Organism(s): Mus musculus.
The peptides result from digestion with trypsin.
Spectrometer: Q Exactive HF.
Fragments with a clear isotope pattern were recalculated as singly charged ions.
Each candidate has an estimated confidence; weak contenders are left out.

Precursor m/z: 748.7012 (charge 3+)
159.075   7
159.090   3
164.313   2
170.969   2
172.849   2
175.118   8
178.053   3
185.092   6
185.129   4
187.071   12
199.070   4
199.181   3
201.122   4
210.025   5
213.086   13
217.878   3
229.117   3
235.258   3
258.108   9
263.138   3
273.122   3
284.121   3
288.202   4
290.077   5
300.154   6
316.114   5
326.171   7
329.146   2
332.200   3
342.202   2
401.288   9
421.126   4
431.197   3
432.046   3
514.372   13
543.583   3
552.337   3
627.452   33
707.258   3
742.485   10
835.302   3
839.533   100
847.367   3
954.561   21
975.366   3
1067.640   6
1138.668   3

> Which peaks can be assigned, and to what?
- a2, 159.08
- y1, 175.12
- int(DP-CO), 185.09
- int(AL), 185.13
- b2, 187.07
- int(DL-CO), 201.12
- int(DP), 213.09
- int(DL), 229.12
- b3, 258.11
- y2, 288.20
- int(C[Carbamidomethyl]E), 290.08
- int(ALD), 300.15
- int(AED), 316.11
- int(LDP), 326.17
- b4, 329.15
- int(DLL), 342.20
- y3, 401.29
- int(MALD), 431.20
- y4, 514.37
- int(PDLLL), 552.34
- y5, 627.45
- y6, 742.49
- y7, 839.53
- y8, 954.56
- b9, 975.37
- y9, 1067.64
- y10, 1138.67

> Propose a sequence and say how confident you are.
GEAAEDLC[Carbamidomethyl]EMALDPDLLLLR
Confidence: high

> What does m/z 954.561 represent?
The peak at m/z 954.561 is the ion y8, which here means the last 8 residues (DPDLLLLR), charge 1+.